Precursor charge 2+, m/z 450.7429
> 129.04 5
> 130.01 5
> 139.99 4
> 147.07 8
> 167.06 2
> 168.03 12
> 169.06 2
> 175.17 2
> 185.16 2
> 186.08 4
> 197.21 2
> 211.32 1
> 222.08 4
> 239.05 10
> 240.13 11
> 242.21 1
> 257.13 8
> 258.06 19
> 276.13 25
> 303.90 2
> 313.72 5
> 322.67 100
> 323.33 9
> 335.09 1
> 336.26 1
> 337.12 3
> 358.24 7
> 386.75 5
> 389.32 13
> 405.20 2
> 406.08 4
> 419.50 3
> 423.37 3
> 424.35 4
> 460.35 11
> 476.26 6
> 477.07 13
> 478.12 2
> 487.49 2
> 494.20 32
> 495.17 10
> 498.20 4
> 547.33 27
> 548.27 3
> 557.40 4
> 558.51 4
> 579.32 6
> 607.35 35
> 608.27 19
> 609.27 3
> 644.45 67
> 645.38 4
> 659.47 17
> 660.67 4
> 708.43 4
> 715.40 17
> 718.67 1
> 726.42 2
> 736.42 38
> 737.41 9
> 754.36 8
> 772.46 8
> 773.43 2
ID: QGAPSAIEK
Conf.: 99%
Modifications: none | Molecular formula: C38H65N11O14 | Monoisotopic mass: 899.4712 Da | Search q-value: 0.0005 | Protein match: Uncharacterized protein YbxB (ybxB, P37872) | Protein's organism: Bacillus subtilis | Neutral mass: 899.471 Da | Order taken from the database: none
Fragment matches: 322.67 is y6++, 644.45 is y6, 736.42 is b8-H2O, 607.35 is b7-H2O, 494.20 is b6-H2O, 547.33 is y5, 276.13 is y2, 715.40 is y7, 389.32 is y3, 168.03 is b2-H2O, 240.13 is b3-NH3, 460.35 is y4, 495.17 is b6-H2O isotope, 239.05 is b3-H2O, 737.41 is b8-H2O isotope, 754.36 is b8, 257.13 is b3, 772.46 is y8, 147.07 is y1, 358.24 is y7++, 130.01 is y1-NH3, 129.04 is y1-H2O, 386.75 is y8++, 645.38 is y6 isotope, 186.08 is b2, 548.27 is y5 isotope, 337.12 is b4-NH3, 726.42 is a8, 773.43 is y8 isotope

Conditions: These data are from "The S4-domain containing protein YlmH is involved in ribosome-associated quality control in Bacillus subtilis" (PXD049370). Sample origin: Bacillus subtilis subsp. subtilis str. 168. Sample details: strain: 168; material: cells; medium: LB; extract: anti-FLAG affinity pull-down, in-gel tryptic digest. enzyme=trypsin. Measurements were performed with Q Exactive Plus as the instrument. Fragment masses are of low resolution, good to about 0.5 m/z.